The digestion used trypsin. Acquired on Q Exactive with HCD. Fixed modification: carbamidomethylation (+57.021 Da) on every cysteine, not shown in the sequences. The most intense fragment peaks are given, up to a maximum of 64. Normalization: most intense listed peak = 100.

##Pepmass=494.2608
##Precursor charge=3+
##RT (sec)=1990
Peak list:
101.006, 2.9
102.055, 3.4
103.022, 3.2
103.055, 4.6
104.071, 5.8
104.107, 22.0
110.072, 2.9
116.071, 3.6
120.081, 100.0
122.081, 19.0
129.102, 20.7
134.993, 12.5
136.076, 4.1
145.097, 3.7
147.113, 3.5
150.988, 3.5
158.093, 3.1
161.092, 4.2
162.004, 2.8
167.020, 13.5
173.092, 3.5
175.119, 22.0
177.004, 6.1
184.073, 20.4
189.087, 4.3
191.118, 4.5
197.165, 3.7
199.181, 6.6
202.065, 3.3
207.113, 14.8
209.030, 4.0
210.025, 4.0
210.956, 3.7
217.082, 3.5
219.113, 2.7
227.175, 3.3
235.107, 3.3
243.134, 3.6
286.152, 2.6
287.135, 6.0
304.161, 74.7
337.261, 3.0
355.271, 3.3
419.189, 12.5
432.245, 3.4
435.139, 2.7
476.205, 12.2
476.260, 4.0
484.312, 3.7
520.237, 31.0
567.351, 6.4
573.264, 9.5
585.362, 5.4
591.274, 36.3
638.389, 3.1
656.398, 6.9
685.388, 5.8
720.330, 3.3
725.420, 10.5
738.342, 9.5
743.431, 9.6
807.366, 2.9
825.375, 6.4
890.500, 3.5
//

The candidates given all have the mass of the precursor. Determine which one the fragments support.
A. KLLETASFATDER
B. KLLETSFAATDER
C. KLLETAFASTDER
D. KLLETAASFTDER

Final answer: A, KLLETASFATDER. b and y ions matched in the spectrum: 13 for A, 9 for B, 9 for C and 9 for D.

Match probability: 99%
What each peak is: 102.055 E immonium | 120.081 F immonium | 145.097 internal TA-CO | 158.093 y1-NH3 | 173.092 internal TA | 175.119 y1 | 189.087 internal TD-CO | 191.118 internal FA-CO | 199.181 internal LL-CO | 207.113 internal SF-CO | 217.082 internal TD | 219.113 internal FA | 227.175 internal LL | 235.107 internal SF | 243.134 internal LE | 286.152 y2-H2O | 287.135 y2-NH3 | 304.161 y2 | 337.261 b3-H2O | 355.271 b3 | 419.189 y3 | 484.312 b4 | 520.237 y4 | 567.351 b5-H2O | 573.264 y5-H2O | 585.362 b5 | 591.274 y5 | 638.389 b6-H2O | 656.398 b6 | 720.330 y6-H2O | 725.420 b7-H2O | 738.342 y6 | 743.431 b7 | 807.366 y7-H2O | 825.375 y7 | 890.500 b8